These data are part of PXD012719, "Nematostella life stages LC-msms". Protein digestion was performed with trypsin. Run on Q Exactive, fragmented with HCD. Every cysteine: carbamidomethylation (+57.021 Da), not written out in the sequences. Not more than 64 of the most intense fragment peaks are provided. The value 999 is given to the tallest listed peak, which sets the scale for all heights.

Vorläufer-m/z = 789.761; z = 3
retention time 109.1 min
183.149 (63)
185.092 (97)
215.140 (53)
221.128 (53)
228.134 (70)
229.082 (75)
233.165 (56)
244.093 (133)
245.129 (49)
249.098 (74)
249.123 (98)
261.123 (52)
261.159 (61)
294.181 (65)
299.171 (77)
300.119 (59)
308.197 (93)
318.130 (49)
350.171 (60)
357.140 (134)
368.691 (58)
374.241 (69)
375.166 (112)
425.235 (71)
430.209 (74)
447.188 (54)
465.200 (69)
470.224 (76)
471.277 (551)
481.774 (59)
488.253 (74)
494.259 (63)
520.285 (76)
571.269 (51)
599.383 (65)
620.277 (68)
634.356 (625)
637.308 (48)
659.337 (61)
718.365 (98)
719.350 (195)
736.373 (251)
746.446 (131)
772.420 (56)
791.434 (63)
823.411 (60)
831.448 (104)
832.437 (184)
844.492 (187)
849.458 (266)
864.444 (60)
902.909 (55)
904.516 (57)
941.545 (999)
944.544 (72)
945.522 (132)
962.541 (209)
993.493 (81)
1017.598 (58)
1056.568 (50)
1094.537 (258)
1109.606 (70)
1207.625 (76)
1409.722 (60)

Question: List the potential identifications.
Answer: QHLGSNVILFTTDPPIPYNLK, very strong

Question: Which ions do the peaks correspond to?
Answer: 221.128 FT-CO internal | 228.134 NL internal | 233.165 LF-CO internal | 249.098 b2-NH3 | 249.123 FT internal | 261.123 PY internal | 261.159 LF internal | 300.119 TTD-H2O internal | 308.197 PPI internal | 318.130 TTD internal | 350.171 FTT internal | 368.691 b7^2 | 374.241 y3 | 375.166 PYN internal | 425.235 b8^2 | 465.200 FTTD internal | 471.277 y8^2 | 481.774 b9^2 | 488.253 IPYN internal | 620.277 b6-NH3 | 634.356 y5 | 637.308 b6 | 718.365 b7-H2O | 719.350 b7-NH3 | 736.373 b7 | 831.448 b8-H2O | 832.437 b8-NH3 | 844.492 y7 | 849.458 b8 | 941.545 y8 | 945.522 b9-NH3 | 962.541 b9 | 1056.568 y9 | 1109.606 b10

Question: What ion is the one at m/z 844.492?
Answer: Peak m/z 844.492 -> y7: the last 7 residues (PIPYNLK), charge 1+.

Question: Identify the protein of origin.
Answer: Beta-galactosidase (NEMVEDRAFT_v1g167821, A7S8R3), residues 203 to 223.

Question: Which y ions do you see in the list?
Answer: y3, y5, y7, y8 and y9.